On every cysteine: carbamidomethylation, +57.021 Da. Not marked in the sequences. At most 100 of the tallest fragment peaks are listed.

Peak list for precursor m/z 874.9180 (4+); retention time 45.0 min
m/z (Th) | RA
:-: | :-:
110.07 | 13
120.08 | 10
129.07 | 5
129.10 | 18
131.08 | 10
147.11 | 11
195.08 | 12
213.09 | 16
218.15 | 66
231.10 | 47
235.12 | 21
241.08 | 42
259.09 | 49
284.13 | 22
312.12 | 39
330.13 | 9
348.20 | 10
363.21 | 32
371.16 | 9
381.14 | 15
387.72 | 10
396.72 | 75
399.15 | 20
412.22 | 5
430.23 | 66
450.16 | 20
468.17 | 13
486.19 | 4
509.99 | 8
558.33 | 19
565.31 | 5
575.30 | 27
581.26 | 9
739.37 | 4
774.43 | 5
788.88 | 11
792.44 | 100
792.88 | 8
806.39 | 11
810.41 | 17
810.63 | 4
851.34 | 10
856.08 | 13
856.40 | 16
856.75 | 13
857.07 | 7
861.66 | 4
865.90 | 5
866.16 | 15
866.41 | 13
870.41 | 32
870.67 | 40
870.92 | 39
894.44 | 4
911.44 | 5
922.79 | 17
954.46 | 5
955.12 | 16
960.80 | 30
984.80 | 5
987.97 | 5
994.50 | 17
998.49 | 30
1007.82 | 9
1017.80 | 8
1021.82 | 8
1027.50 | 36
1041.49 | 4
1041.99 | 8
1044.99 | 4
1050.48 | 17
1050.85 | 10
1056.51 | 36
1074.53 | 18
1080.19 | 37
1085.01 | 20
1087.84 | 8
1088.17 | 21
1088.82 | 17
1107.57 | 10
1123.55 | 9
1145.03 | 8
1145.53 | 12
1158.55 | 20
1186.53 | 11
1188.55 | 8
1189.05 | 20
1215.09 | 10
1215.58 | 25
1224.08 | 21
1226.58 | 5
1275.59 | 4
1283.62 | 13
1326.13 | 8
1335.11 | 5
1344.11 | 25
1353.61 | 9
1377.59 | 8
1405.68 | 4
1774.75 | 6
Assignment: EEASSLNSLHLFSSSSNSHNNFISDPHKPDAK, 0.99
Precursor mass error: +3.9 ppm; Matched intensity: 71%; Backbone bonds with an ion: 21 of 31; From protein: Zinc finger protein 644 (ZNF644, Q9H582); Taxon: Homo sapiens; Stretches of unproven order: S8-L9, S16-S18, H19-F22, S24-D25, P29-D30
Identified fragments: y7 at 792.44, y7++ at 396.72, y4 at 430.23, y2 at 218.15, b2 at 259.09, a2 at 231.10, b2-H2O at 241.08, parent-NH3++++ at 870.67, b3-H2O at 312.12, parent-NH3++++ 13C at 870.92, y30+++ at 1080.19, y29+++ at 1056.51, y28+++ at 1027.50, parent-H2O++++ at 870.41, internal PHK at 363.21, y27+++ at 998.49, y26+++ at 960.80, internal PHKPD at 575.30, b25-H2O++ at 1344.11, y22++ 13C at 1215.58, internal PDA at 284.13, internal PH at 235.12, y20++ at 1085.01, b4-H2O at 399.15, y21++ at 1158.55, y5 at 558.33, y1-H2O at 129.10, y14++ at 810.41, y25+++ at 922.79, y9 at 994.50, internal DP at 213.09, y23++ at 1283.62, Imm-H at 110.07, y23+++ at 856.08, y1 at 147.11, b22-H2O++ at 1186.53, y7-H2O++ at 387.72, Imm-F at 120.08, y10 at 1107.57, y22++ at 1215.09, y6++ at 348.20, b3 at 330.13, y19++ 13C at 1041.99, y4-H2O at 412.22, y17++ at 954.46, y7-H2O at 774.43, y19++ at 1041.49, b5-H2O at 486.19

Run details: Species sampled: Homo sapiens. Cleavage enzyme: trypsin. Which fragmentation method? HCD.